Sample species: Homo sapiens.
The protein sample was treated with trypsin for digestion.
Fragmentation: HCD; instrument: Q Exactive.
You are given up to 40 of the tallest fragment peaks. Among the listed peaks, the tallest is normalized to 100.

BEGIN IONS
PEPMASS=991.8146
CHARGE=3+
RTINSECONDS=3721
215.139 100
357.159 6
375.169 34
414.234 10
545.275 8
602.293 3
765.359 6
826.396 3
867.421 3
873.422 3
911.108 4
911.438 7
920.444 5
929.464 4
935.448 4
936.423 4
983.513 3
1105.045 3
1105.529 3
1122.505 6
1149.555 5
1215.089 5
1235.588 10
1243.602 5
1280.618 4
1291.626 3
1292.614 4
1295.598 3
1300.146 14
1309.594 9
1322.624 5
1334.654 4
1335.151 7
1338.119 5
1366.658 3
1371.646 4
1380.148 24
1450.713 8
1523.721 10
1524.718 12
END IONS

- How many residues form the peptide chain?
  Number of residues: 25.

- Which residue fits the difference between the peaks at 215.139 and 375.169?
  The two peaks differ by 160.030; this matches cysteine (C) with carbamidomethylation, residue mass 160.031.

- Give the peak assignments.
  215.139 = y2+ | 357.159 = y3-H2O+ | 375.169 = y3+ | 414.234 = b4+ | 545.275 = b5+ | 602.293 = b6+ | 765.359 = b7+ | 936.423 = b9+ | 1105.045 = y18++ | 1122.505 = b10+ | 1215.089 = y20++ | 1235.588 = b11+ | 1243.602 = b21++ | 1280.618 = y21++ | 1291.626 = b22-NH3++ | 1300.146 = b22++ | 1322.624 = b12+ | 1338.119 = y22++ | 1371.646 = b23-NH3++ | 1380.148 = b23++ | 1450.713 = b13+ | 1523.721 = y12+ | 1524.718 = y12+ M+1

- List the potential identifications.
  1. GLKDMGYGNWISKPQEEKNFYLC[Carbamidomethyl]PV [99%]

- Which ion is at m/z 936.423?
  What appears at m/z 936.423 is b9+, namely the first 9 residues (GLKDMGYGN), charge 1+.

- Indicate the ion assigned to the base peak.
  The signal at m/z 215.139 is annotated y2+: the last 2 residues (PV), charge 1+.